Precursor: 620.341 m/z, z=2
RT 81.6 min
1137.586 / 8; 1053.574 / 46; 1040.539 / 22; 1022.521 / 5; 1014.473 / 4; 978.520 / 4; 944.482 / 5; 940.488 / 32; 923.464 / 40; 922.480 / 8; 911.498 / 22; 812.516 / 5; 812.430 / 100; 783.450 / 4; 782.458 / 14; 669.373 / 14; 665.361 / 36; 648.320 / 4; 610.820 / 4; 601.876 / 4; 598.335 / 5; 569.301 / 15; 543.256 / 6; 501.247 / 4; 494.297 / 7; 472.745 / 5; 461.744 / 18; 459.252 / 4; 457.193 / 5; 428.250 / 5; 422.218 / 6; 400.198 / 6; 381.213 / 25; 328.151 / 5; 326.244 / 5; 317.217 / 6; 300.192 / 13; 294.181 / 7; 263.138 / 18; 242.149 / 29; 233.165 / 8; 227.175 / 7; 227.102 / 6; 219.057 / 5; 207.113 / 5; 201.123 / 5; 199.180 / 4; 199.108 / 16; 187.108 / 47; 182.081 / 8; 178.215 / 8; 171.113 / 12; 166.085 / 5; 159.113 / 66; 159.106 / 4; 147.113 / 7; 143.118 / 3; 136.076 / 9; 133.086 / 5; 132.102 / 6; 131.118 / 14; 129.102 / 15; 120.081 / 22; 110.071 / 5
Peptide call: SVLQFGNISFK, high
Modified residues: none
Molecular formula: C58H90N14O16
Intensity explained: 61%
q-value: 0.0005
Organism: Homo sapiens
Order not fixed by the main ion series: S1-V2, G6-N7
Peak assignments: y1 +K 147.11, y2 +F 294.18, y3 +S 381.21, y4 +I 494.30, y6 +GN 665.36, y7 +F 812.43, y8 +Q 940.49, y9 +L 1053.57, b2 +SV 187.11, b3 +L 300.19, b4 +Q 428.25, y1-H2O 129.10, y8-H2O 922.48, y8-NH3 923.46, y8-H2O²⁺ 461.74, a2 159.11, int. IS 201.12, int. LQ 242.15, Imm-F 120.08

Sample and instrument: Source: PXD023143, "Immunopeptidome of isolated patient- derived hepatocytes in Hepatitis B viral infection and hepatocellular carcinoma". Species of origin: Homo sapiens. The study maps HLA class I peptides presented by primary hepatocytes isolated from liver tissue of patients with HBV infection and/or hepatocellular carcinoma, to find HBV-derived and tumour-associated antigen peptides for immunotherapy. Hepatocytes from tumour-free and tumour tissues were isolated without perfusion, HLA-I complexes were immunoprecipitated, and the eluted peptides were identified by LC-MS/MS. Recorded for this sample: extract: HLA-I bound peptides (immunoprecipitation). Protease: none. MS2 spectra: HCD, acquired on Orbitrap Fusion Lumos.